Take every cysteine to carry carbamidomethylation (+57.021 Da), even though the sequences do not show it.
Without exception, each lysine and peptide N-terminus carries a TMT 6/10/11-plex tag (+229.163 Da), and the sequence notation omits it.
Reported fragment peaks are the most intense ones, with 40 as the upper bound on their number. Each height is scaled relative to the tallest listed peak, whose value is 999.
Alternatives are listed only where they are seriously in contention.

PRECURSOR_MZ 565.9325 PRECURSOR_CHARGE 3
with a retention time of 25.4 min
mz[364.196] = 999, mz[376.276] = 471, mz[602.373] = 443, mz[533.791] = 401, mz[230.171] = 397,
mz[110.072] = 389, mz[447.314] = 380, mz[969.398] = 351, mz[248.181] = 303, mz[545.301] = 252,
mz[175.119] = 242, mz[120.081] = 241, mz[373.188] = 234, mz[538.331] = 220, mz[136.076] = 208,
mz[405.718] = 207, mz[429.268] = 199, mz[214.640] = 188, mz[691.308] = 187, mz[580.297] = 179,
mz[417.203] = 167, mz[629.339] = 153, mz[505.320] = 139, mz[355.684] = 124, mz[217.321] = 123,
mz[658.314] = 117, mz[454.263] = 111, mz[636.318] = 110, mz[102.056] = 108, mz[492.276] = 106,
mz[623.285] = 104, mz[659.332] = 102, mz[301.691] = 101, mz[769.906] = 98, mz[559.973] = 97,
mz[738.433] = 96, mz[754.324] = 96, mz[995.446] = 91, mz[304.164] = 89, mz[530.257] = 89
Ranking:
#1 CWDYDPSDRPR - probable
Formula: C70[13C]4H107N20[15N]O23S; Theoretical neutral mass: 1694.7674 Da; Bonds covered: 4 of 10; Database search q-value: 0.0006; Protein match: Protein-tyrosine kinase 2-beta (Ptk2b, P70600); Residues: 661-671; Taxon: Rattus norvegicus; Neutral mass: 1694.776 Da; Order not fixed by the main ion series: C1-D3, Y4-D5, P6-D8, R9-P10
Peak identities: 136.076 = immonium Y, 175.119 = y1, 214.640 = y3++, 230.171 = whole tag, 355.684 = y6-NH3++, 364.196 = y6++, 691.308 = b3, 969.398 = b5

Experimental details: This sample is of Rattus norvegicus origin. The peptides result from digestion with trypsin. Which instrument and fragmentation? Q Exactive HF and HCD.